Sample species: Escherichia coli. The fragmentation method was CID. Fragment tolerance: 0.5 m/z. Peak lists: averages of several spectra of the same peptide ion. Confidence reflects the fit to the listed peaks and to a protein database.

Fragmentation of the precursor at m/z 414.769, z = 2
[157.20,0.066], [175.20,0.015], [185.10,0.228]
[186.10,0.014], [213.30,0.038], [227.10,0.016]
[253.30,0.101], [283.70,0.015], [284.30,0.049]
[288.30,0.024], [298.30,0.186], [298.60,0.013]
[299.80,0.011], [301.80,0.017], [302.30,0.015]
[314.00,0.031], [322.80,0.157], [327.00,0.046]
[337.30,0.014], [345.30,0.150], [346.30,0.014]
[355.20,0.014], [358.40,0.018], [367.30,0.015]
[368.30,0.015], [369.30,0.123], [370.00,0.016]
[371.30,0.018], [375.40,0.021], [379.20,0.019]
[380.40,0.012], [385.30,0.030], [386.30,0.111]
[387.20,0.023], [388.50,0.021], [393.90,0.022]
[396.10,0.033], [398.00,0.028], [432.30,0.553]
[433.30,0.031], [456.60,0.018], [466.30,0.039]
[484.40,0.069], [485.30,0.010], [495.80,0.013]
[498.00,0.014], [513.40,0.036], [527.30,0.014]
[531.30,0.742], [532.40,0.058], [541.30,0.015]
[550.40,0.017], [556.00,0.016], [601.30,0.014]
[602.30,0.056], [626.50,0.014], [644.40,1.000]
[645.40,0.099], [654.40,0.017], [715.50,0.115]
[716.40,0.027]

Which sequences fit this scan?
#1 IAIVSGLR (firm)

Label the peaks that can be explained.
mz,ion
288.30,y2
345.30,y3
432.30,y4
531.30,y5
644.40,y6
322.80,y6++
715.50,y7
185.10,b2
298.30,b3
484.40,b5
466.30,b5-H2O
369.30,a4
433.30,y4 iso1
485.30,b5 iso1
532.40,y5 iso1
645.40,y6 iso1
716.40,y7 iso1

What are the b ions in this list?
b2, b3 and b5.

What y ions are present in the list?
y2, y3, y4, y5, y6 and y7.

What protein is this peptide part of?
3-ketoacyl-CoA thiolase FadI (fadI, P76503), residues 15 to 22.